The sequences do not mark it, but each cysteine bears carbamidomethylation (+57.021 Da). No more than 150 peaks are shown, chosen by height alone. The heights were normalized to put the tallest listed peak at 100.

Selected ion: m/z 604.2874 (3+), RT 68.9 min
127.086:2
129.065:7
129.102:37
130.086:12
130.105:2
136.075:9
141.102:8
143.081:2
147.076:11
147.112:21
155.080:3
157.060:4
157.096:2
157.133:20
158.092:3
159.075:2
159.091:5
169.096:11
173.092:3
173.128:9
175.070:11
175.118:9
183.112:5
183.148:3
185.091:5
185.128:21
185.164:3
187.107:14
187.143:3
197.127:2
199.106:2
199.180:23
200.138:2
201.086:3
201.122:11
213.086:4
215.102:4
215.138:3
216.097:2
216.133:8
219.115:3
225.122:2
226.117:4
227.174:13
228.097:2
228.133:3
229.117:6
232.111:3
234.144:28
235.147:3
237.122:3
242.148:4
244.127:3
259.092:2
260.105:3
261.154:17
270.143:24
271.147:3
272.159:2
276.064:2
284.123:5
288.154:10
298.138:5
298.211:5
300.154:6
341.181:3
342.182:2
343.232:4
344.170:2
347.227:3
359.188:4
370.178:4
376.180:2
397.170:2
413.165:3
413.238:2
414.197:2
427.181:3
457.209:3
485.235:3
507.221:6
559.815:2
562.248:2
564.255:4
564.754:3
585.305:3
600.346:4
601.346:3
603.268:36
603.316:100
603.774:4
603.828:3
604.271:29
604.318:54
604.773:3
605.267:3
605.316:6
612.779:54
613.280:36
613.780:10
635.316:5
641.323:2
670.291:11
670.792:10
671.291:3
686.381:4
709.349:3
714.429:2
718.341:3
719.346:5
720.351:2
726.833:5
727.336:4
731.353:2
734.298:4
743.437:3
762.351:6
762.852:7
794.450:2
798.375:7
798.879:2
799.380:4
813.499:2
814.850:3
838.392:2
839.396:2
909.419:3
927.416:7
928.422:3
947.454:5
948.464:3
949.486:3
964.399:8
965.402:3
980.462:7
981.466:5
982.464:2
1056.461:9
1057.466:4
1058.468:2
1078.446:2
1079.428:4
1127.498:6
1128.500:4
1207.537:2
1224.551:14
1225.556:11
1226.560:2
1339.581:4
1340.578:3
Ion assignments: y1 147.112; y2 261.154; y3 376.180; y4 507.221; y5 635.316; y6 798.375; y7 927.416; y8 1056.461; y9 1127.498; y9++ 564.255; y10 1224.551; y10++ 612.779; y11 1339.581; y11++ 670.291; y12++ 726.833; y13++ 762.351; b2 175.070; b3 288.154; b4 359.188; b13++ 718.341; y1-H2O 129.102; y1-NH3 130.086; y2-NH3 244.127; b2-H2O 157.060; b3-H2O 270.143; b4-H2O 341.181; a2 147.076; internal SLA 272.159; internal DPA 284.123; internal PAE 298.138; internal LAL 298.211; internal ALD 300.154; internal DPAE 413.165; internal LALD 413.238; internal PAEE 427.181; immonium Y 136.075; y1-H2O 13C 130.105; b3-H2O 13C 271.147; y9++ 13C 564.754; y10++ 13C 613.280; y10++ 13C2 613.780; y11++ 13C 670.792; y11++ 13C2 671.291; y12++ 13C 727.336; y13++ 13C 762.852; y6 13C 799.380; y7 13C 928.422; y8 13C 1057.466; y8 13C2 1058.468; y9 13C 1128.500; y10 13C 1225.556; y10 13C2 1226.560; y11 13C 1340.578
Candidate peptides: {"SSLALDPAEEYKMDNK": "confident"}
Modified residues: none | Elemental formula: C77H123N19O29S | Monoisotopic mass: 1809.8455 Da | Precursor mass error: -2.8 ppm | Backbone bonds with an ion: 14 of 15 | Protein: Caspase-6 (CASP6, A0A671WSW7) | Location: 51-66 | Taxon: Sparus aurata | Residues the ladder does not order: none

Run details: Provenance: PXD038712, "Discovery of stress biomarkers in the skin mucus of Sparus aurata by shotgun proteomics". Sample from Sparus aurata. The sample: material: skin mucus; treatment: hypoxia. Digestion of the proteins employed trypsin. Measured on Q Exactive.